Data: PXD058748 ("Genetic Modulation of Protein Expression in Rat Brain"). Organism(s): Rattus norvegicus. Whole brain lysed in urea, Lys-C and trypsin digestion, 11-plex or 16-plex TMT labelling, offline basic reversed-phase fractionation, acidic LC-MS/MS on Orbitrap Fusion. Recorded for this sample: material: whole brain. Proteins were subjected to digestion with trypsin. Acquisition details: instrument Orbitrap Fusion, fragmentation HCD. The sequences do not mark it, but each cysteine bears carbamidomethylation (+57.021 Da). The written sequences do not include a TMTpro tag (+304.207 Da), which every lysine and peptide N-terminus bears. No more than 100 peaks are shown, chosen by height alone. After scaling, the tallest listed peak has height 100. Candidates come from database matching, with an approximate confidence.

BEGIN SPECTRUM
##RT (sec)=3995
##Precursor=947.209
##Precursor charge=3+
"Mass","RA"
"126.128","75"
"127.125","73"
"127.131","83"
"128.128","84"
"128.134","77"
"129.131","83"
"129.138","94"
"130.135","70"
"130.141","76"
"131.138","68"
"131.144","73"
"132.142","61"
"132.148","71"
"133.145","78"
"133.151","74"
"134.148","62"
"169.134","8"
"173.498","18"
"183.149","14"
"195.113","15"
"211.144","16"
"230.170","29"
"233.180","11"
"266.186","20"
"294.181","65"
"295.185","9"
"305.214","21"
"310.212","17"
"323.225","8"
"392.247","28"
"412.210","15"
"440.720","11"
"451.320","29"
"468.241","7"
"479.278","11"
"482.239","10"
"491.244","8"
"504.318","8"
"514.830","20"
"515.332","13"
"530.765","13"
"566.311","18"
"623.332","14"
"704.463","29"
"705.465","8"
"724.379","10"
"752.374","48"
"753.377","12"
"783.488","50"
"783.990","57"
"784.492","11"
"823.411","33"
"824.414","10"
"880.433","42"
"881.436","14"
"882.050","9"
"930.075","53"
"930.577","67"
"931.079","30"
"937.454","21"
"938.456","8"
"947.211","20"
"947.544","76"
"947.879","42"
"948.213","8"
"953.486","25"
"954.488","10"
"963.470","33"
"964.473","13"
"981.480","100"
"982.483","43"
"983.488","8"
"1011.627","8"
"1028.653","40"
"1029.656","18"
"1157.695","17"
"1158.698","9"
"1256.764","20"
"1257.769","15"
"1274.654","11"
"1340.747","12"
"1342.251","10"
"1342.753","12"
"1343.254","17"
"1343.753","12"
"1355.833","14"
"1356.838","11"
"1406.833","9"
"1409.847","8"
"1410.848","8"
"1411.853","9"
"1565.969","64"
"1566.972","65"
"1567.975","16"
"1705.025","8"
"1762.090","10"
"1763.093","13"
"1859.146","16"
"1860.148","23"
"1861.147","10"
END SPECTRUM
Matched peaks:
- 451.320: y1 +K
- 704.463: y4 +PGV
- 1028.653: y7 +PAR
- 514.830: y7^2+
- 1157.695: y8 +E
- 1256.764: y9 +V
- 1355.833: y10 +V
- 1565.969: y12 +PI
- 783.488: y12^2+
- 1762.090: y14 +PV
- 1859.146: y15 +P
- 930.075: y15^2+
- 392.247: b1 +S
- 479.278: b2 +S
- 566.311: b3 +S
- 623.332: b4 +G
- 752.374: b5 +E
- 823.411: b6 +A
- 880.433: b7 +G
- 981.480: b8 +T
- 1274.654: b11 +PPV
- 1011.627: y7-NH3
- 963.470: b8-H2O
- 724.379: a5
- 953.486: a8
- 947.211: p^3+
- 183.149: PI-CO internal
- 195.113: PP internal
- 211.144: PI internal
- 294.181: PPV internal
- 310.212: VPI internal
- 504.318: PPVPI internal
- 305.214: cleaved tag
- 126.128: reporter ion
- 127.125: reporter ion
- 127.131: reporter ion
- 128.128: reporter ion
- 128.134: reporter ion
- 129.131: reporter ion
- 129.138: reporter ion
- 130.135: reporter ion
- 130.141: reporter ion
- 131.138: reporter ion
- 131.144: reporter ion
- 132.142: reporter ion
- 132.148: reporter ion
- 133.145: reporter ion
- 133.151: reporter ion
- 134.148: reporter ion
- 295.185: PPV internal isotope
- 515.332: y7^2+ isotope
- 705.465: y4 isotope
- 753.377: b5 isotope
- 783.990: y12^2+ isotope
- 784.492: y12^2+ 2nd isotope
- 824.414: b6 isotope
- 881.436: b7 isotope
- 930.577: y15^2+ isotope
- 931.079: y15^2+ 2nd isotope
- 954.488: a8 isotope
- 964.473: b8-H2O isotope
- 982.483: b8 isotope
- 983.488: b8 2nd isotope
- 1029.656: y7 isotope
- 1158.698: y8 isotope
- 1257.769: y9 isotope
- 1356.838: y10 isotope
- 1566.972: y12 isotope
- 1567.975: y12 2nd isotope
- 1763.093: y14 isotope
- 1860.148: y15 isotope
- 1861.147: y15 2nd isotope
Putative peptide: SSSGEAGTPPVPIVVEPARPGVK (prob. 99%)
Theoretical neutral mass: 2838.6100 Da
Intensity explained: 86%
Cleavages seen: 16 of 22